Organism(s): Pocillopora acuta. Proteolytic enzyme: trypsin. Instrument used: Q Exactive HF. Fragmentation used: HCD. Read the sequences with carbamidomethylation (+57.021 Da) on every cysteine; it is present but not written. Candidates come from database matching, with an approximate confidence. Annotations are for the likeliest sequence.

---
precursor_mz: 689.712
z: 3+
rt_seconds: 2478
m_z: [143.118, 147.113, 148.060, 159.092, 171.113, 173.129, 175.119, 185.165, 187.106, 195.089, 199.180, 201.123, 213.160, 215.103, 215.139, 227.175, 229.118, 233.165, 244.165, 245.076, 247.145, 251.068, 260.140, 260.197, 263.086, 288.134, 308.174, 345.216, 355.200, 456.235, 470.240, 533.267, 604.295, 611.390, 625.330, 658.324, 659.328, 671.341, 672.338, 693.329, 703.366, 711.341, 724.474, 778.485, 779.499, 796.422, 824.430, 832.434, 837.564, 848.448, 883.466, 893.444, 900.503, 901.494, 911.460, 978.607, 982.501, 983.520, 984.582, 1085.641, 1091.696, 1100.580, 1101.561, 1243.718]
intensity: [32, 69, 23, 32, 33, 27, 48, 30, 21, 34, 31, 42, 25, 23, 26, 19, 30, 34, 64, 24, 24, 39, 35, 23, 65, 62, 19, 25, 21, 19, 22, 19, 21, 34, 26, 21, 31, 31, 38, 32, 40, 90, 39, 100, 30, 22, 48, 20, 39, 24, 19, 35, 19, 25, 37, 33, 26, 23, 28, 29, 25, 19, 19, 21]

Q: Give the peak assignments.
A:
b8 711.341
y1 147.113
b9 824.430
y6 724.474
y7 837.564
b14^2 672.338
b10 911.460
b10-18 893.444
y5 611.390
b2 195.089
b8-18 693.329
y9 1085.641
y8 984.582
b11 982.501
y2 260.197
y11 1243.718
b10^2 456.235
b12-18^2 533.267
a10 883.466
b3 308.174

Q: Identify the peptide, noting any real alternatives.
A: HGLATSSGLSATM[Oxidation]LLTHLLK
Probability correct: 99%

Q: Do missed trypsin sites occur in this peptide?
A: No site was missed.

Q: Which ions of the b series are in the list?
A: b2, b3, b8, b9, b10, b11 and b14.

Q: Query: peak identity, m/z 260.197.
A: Peak at m/z 260.197, assigned y2: the last 2 residues (LK), charge 1+.

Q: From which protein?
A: cystathionine gamma-lyase (pdam_00025641, A0A3M6T4P8, Pocillopora damicornis), residues 109 to 128 (shared; other genes: 2).